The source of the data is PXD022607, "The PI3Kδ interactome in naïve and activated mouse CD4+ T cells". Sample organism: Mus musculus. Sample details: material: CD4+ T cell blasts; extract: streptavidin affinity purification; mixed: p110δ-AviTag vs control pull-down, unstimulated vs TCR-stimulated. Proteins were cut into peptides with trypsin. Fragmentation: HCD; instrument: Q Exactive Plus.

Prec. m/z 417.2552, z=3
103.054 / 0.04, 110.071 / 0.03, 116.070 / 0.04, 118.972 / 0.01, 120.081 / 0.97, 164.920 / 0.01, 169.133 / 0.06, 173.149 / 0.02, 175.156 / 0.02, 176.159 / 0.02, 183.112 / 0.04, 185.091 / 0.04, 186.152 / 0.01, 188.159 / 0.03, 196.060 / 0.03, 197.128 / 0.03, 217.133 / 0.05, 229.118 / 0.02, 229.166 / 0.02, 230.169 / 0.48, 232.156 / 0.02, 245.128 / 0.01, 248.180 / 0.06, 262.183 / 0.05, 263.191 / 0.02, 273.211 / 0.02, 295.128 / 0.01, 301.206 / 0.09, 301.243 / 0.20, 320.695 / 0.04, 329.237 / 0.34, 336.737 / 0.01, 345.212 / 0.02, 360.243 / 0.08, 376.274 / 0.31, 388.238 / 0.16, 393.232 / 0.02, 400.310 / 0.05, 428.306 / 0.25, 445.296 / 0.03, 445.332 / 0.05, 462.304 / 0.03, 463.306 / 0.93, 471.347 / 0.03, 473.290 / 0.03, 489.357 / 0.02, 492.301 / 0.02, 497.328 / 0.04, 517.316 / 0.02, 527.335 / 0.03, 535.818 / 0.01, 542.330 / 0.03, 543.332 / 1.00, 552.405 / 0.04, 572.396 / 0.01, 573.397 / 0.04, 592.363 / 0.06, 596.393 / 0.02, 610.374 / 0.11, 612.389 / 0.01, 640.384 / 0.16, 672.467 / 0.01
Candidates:
#1 [TMT6plex]-VVDPFSK[TMT6plex] (prob. 0.99)
Chemical formula: C53[13C]8H98N10[15N]2O15
Mass error: -3.7 ppm
Share of listed intensity explained: 77%
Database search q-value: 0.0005
Precursor neutral mass: 1248.744 Da
Fragment matches:
103.054 / 0.04 = unassigned, 110.071 / 0.03 = unassigned, 116.070 / 0.04 = unassigned, 118.972 / 0.01 = unassigned, 120.081 / 0.97 = imm(F), 164.920 / 0.01 = unassigned, 169.133 / 0.06 = unassigned, 173.149 / 0.02 = unassigned, 175.156 / 0.02 = unassigned, 176.159 / 0.02 = unassigned, 183.112 / 0.04 = unassigned, 185.091 / 0.04 = unassigned, 186.152 / 0.01 = unassigned, 188.159 / 0.03 = unassigned, 196.060 / 0.03 = unassigned, 197.128 / 0.03 = unassigned, 217.133 / 0.05 = int(PF-CO), 229.118 / 0.02 = unassigned, 229.166 / 0.02 = unassigned, 230.169 / 0.48 = whole tag, 232.156 / 0.02 = y2(2+), 245.128 / 0.01 = int(PF), 248.180 / 0.06 = unassigned, 262.183 / 0.05 = unassigned, 263.191 / 0.02 = unassigned, 273.211 / 0.02 = unassigned, 295.128 / 0.01 = unassigned, 301.206 / 0.09 = unassigned, 301.243 / 0.20 = a1, 320.695 / 0.04 = unassigned, 329.237 / 0.34 = b1, 336.737 / 0.01 = unassigned, 345.212 / 0.02 = y4-H2O(2+), 360.243 / 0.08 = unassigned, 376.274 / 0.31 = y1, 388.238 / 0.16 = unassigned, 393.232 / 0.02 = unassigned, 400.310 / 0.05 = a2, 428.306 / 0.25 = b2, 445.296 / 0.03 = y2-H2O, 445.332 / 0.05 = unassigned, 462.304 / 0.03 = unassigned, 463.306 / 0.93 = y2, 471.347 / 0.03 = unassigned, 473.290 / 0.03 = unassigned, 489.357 / 0.02 = unassigned, 492.301 / 0.02 = unassigned, 497.328 / 0.04 = unassigned, 517.316 / 0.02 = unassigned, 527.335 / 0.03 = unassigned, 535.818 / 0.01 = unassigned, 542.330 / 0.03 = unassigned, 543.332 / 1.00 = b3, 552.405 / 0.04 = unassigned, 572.396 / 0.01 = unassigned, 573.397 / 0.04 = unassigned, 592.363 / 0.06 = y3-H2O, 596.393 / 0.02 = unassigned, 610.374 / 0.11 = y3, 612.389 / 0.01 = a4, 640.384 / 0.16 = b4, 672.467 / 0.01 = unassigned